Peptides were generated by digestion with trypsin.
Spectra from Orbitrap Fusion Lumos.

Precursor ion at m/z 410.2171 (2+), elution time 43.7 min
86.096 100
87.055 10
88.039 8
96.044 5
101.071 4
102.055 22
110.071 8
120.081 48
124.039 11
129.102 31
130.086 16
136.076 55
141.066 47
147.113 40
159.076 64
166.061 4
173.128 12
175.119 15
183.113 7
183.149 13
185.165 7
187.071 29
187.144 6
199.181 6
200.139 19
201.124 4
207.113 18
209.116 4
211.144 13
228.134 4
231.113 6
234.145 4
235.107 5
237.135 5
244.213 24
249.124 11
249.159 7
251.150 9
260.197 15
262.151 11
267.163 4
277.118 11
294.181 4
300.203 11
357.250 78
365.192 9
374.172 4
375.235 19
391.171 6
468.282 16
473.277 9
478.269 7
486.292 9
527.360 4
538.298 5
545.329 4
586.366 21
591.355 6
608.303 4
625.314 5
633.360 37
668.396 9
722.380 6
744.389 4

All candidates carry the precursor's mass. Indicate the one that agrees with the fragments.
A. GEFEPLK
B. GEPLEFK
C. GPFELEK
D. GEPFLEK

A, sequence GEFEPLK. The b and y ions that match come to 6 for A, 4 for B, 1 for C and 3 for D.

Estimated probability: 0.99
Peaks accounted for: 86.096 -> imm(L/I), 102.055 -> imm(E), 120.081 -> imm(F), 129.102 -> y(1)-H2O, 130.086 -> y(1)-NH3, 147.113 -> y(1), 159.076 -> a(2), 183.149 -> int. PL-CO, 187.071 -> b(2), 211.144 -> int. PL, 249.124 -> int. EF-CO, 260.197 -> y(2), 277.118 -> int. EF, 357.250 -> y(3), 374.172 -> int. FEP, 468.282 -> y(4)-H2O, 486.292 -> y(4), 633.360 -> y(5), 744.389 -> y(6)-H2O